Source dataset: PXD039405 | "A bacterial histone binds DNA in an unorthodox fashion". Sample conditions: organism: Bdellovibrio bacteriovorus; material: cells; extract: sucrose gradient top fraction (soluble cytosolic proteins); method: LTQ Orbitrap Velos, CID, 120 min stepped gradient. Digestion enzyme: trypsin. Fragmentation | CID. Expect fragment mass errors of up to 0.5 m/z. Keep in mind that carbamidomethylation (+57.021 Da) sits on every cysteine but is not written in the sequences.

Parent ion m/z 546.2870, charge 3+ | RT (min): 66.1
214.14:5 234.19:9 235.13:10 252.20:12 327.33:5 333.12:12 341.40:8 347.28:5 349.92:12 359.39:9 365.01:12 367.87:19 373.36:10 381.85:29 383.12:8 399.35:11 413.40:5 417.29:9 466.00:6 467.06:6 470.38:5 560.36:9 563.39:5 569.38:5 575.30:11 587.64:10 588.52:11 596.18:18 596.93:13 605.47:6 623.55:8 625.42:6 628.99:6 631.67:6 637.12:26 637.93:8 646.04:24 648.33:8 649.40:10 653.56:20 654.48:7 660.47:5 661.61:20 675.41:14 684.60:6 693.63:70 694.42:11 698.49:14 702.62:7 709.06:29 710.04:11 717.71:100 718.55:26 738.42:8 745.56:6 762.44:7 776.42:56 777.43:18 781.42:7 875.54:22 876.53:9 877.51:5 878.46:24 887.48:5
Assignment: NHIM[Oxidation]LHVTDNVLSK (almost certain)
Mods: oxidation on M4; Theoretical neutral mass: 1635.8403 Da; Cleavages seen: 9 of 13; Protein: Prolyl oligopeptidase (B9G79_02160, A0A1Z3N4W7); Precursor neutral mass: 1635.839 Da
Assignments: y(2) (234.19), b(2)-NH3 (235.13), b(2) (252.20), y(3) (347.28), b(6)++ (381.85), y(5) (560.36), y(10)++ (563.39), b(5) (625.42), y(11)++ or b(11)-H2O++ (637.12), b(11)++ (646.04), y(6) (675.41), y(12)++ (693.63), b(12)++ (702.62), b(6) (762.44), y(7) (776.42), y(7) isotope (777.43), y(8) (875.54), y(8) isotope (876.53)